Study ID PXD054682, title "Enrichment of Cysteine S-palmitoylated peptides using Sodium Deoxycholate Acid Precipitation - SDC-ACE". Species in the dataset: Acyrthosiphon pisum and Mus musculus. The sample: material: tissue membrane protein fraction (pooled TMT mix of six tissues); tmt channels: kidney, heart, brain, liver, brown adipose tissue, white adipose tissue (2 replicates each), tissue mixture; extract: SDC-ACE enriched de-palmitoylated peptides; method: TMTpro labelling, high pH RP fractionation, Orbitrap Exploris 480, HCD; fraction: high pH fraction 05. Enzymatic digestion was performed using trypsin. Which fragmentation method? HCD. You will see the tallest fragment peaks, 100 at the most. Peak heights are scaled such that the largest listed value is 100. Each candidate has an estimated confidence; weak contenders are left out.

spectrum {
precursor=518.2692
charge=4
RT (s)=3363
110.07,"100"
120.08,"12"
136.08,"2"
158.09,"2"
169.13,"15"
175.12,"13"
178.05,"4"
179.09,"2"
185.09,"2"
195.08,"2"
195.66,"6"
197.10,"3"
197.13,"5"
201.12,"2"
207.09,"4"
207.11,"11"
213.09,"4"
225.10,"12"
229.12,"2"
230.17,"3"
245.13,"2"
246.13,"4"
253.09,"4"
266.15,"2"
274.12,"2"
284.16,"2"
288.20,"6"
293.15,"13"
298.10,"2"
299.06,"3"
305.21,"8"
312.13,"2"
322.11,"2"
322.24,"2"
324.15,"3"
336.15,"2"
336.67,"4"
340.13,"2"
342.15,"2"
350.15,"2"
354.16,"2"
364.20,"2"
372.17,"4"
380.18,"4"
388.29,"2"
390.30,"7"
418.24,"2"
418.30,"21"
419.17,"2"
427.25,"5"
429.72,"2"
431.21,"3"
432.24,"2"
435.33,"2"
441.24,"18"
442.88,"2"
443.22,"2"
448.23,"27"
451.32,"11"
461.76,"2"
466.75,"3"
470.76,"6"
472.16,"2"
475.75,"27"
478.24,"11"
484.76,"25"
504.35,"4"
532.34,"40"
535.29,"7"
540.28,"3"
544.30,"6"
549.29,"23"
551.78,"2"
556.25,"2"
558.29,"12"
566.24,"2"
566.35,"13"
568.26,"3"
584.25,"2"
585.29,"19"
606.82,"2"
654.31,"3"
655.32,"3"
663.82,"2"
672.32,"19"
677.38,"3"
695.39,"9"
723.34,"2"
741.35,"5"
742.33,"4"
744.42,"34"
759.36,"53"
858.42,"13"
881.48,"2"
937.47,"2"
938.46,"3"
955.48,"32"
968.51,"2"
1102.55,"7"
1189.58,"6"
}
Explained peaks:
- y_1 +R, 175.12
- y_2 +L, 288.20
- y_3 +C(cam), 448.23
- y_4 +H, 585.29
- y_4^2+, 293.15
- y_5 +S, 672.32
- y_5^2+, 336.67
- y_6 +S, 759.36
- y_6^2+, 380.18
- y_7 +V, 858.42
- y_7^2+, 429.72
- y_8 +P, 955.48
- y_8^2+, 478.24
- y_9 +F, 1102.55
- y_9^2+, 551.78
- y_10 +S, 1189.58
- y_11^2+ +H, 663.82
- y_11^3+, 442.88
- b_1 +(tmtpro)-I, 418.30
- b_2 +N, 532.34
- b_4 +PD, 744.42
- b_5 +H, 881.48
- b_5^2+, 441.24
- b_6 +S, 968.51
- b_6^2+, 484.76
- b_7^2+ +F, 558.29
- b_8^2+ +P, 606.82
- y_1-NH3, 158.09
- y_3-NH3, 431.21
- y_4-NH3, 568.26
- y_5-H2O, 654.31
- y_6-H2O, 741.35
- y_6-NH3, 742.33
- y_8-H2O, 937.47
- y_8-NH3, 938.46
- b_5-H2O^2+, 432.24
- b_6-H2O^2+, 475.75
- b_7-H2O^2+, 549.29
- a_1, 390.30
- a_2, 504.35
- internal PV-CO, 169.13
- internal PD-CO, 185.09
- internal HS-CO, 197.10
- internal PV, 197.13
- internal HS-H2O, 207.09
- internal PD, 213.09
- internal HS, 225.10
- internal FP, 245.13
- internal C(cam)L-CO, 246.13
- internal DH, 253.09
- internal PVS-H2O, 266.15
- internal C(cam)L, 274.12
- internal PVS, 284.16
- internal HC(cam), 298.10
- internal SSH, 312.13
- internal DHS-H2O, 322.11
- internal DHS, 340.13
- internal PDH, 350.15
- internal HSF-H2O, 354.16
- internal HSF, 372.17
- internal SSHC(cam), 472.16
- internal PDHSF, 584.25
- immonium H, 110.07
- immonium F, 120.08
- intact tag, 305.21
- y_11^3+ isotope, 443.22
Likeliest peptide: (tmtpro)-INPDHSFPVSSHC(cam)LR - firm
Mods: a TMTpro tag on the N-terminus and carbamidomethylation on C13
Theoretical neutral mass: 2069.0437 Da
Mass error: +1.9 ppm
Bonds covered: 13 of 14
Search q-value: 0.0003
Protein: MAU2 chromatid cohesion factor homolog (Mau2, Q9D2X5)
Organism: Mus musculus
Precursor neutral mass: 2069.048 Da
Stretches of unproven order: P3-D4